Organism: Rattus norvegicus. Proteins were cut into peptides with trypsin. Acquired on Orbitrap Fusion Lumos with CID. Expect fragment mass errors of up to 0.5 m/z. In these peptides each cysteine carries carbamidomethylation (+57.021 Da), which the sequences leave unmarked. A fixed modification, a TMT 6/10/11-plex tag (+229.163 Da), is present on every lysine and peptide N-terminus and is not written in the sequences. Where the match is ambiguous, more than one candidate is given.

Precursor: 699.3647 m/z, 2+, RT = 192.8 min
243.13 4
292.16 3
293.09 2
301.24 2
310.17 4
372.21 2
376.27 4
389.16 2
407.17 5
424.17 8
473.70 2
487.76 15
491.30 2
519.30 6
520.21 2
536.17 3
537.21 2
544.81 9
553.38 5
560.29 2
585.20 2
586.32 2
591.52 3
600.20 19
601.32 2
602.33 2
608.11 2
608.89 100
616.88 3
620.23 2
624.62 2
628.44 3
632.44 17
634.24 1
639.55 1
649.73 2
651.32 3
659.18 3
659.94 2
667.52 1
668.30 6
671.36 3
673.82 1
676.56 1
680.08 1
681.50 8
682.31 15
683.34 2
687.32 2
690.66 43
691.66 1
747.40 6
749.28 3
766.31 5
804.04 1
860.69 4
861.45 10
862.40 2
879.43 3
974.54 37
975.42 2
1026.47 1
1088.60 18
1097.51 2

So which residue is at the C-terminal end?
Tyrosine [Y].

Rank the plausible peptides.
AAFIDNLNQY
Conf.: 99%

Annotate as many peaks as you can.
292.16 = y2-18; 301.24 = b1; 310.17 = y2; 372.21 = b2; 407.17 = y3-17; 424.17 = y3; 519.30 = b3; 632.44 = b4; 651.32 = y5; 690.66 = prec-18(2+); 747.40 = b5; 749.28 = y6-17; 766.31 = y6; 861.45 = b6; 879.43 = y7; 974.54 = b7; 975.42 = b7 13C; 1088.60 = b8

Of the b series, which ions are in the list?
b1, b2, b3, b4, b5, b6, b7 and b8.